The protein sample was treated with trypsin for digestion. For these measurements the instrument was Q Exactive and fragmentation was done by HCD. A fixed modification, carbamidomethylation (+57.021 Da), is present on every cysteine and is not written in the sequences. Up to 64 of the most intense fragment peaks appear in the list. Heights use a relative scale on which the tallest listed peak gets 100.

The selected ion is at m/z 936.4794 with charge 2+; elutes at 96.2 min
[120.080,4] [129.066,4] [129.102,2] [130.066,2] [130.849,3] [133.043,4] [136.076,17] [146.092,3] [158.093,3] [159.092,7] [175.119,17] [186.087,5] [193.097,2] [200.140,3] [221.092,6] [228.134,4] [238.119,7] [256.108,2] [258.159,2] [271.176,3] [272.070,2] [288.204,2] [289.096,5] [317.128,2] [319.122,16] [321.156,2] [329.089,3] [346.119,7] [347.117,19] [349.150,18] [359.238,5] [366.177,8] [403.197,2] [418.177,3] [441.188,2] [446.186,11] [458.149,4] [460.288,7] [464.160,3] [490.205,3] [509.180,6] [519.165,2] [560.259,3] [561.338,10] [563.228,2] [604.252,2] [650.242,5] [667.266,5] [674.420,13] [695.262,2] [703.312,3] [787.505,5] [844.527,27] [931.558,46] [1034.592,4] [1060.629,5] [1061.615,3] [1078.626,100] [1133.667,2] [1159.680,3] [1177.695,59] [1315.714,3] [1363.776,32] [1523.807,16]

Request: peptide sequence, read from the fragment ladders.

The neutral mass calculated from the precursor m/z 936.4794 and charge 2+ is 1870.944 Da.

y series, read from the C-terminus, starting from water plus a proton (19.018):
y1 175.119: +156.101 = R
y2 288.204: +113.085 = L/I
y3 359.238: +71.034 = A
y4 460.288: +101.050 = T
y5 561.338: +101.050 = T
y6 674.420: +113.082 = L/I
y7 787.505: +113.085 = L/I
y8 844.527: +57.022 = G
y9 931.558: +87.031 = S
y10 1078.626: +147.068 = F
y11 1177.695: +99.069 = V
y12 1363.776: +186.081 = W
y13 1523.807: +160.031 = C(+57.02)
Delta (MH+ - last y): 348.14 = an open gap

b-ion series, N-terminus onward, starting at 1.007 (a proton):
b2 221.092: +220.085 = perhaps G + Y (order unknown)
b3 349.150: +128.058 = Q
b4 509.180: +160.030 = C(+57.02)
b5 695.262: +186.082 = W

Combined: <gap 220.085>QCWVFSGLLTTALR. These steps give only the mass of each gap. L stands for leucine or isoleucine, which have the same mass.

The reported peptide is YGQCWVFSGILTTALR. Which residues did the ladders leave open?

220.085: YG, 220.085 by calculation
Whole peptide: calculated 1870.940 Da, measured 1870.944.

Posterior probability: 0.99
Fragment annotation:
ion	m/z
Imm-F	120.08
Imm-C(cam)	133.04
Imm-Y	136.08
y1-17	158.09
Imm-W	159.09
y1	175.12
int GQ	186.09
a2	193.10
b2	221.09
y2-17	271.18
y2	288.20
int QC	289.10
int CW-28	319.12
a3	321.16
int GQC	346.12
int CW	347.12
b3	349.15
y3	359.24
int CWV	446.19
y4	460.29
b4	509.18
y5	561.34
a5	667.27
y6	674.42
b5	695.26
y7	787.51
y8	844.53
y9	931.56
y10	1078.63
y11-18	1159.68
y11	1177.70
y12	1363.78
y13	1523.81